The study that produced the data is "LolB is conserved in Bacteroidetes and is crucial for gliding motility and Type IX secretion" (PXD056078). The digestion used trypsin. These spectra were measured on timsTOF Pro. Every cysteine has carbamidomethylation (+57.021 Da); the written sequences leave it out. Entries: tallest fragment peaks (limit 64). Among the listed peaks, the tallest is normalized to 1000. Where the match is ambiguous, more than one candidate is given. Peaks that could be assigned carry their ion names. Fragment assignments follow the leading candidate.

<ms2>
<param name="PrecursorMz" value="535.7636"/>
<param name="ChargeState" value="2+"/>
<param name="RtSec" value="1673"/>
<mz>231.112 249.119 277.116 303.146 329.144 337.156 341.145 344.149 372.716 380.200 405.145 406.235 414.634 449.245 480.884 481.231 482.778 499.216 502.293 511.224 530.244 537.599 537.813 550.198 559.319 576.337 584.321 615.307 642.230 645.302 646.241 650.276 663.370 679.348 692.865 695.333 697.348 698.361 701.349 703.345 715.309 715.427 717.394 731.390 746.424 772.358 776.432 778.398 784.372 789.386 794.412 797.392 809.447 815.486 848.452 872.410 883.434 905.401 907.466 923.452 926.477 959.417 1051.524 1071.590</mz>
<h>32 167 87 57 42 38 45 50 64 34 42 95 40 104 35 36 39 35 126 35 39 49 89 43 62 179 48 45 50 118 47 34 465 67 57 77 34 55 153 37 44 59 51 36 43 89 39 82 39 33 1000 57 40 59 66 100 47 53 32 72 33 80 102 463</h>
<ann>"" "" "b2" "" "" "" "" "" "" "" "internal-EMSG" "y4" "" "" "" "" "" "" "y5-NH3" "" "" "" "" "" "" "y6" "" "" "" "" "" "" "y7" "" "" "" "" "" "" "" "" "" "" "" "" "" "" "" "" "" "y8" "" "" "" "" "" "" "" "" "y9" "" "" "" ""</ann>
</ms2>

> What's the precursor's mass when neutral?
1069.513 Da [(m/z − 1.00728) × 2].

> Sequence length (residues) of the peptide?
Residue count: 10.

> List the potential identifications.
FEMSGIGTTK, 0.99

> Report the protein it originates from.
Translocation and assembly module TamB C-terminal domain-containing protein (Fjoh_1899, A5FIP0), residues 495 to 504.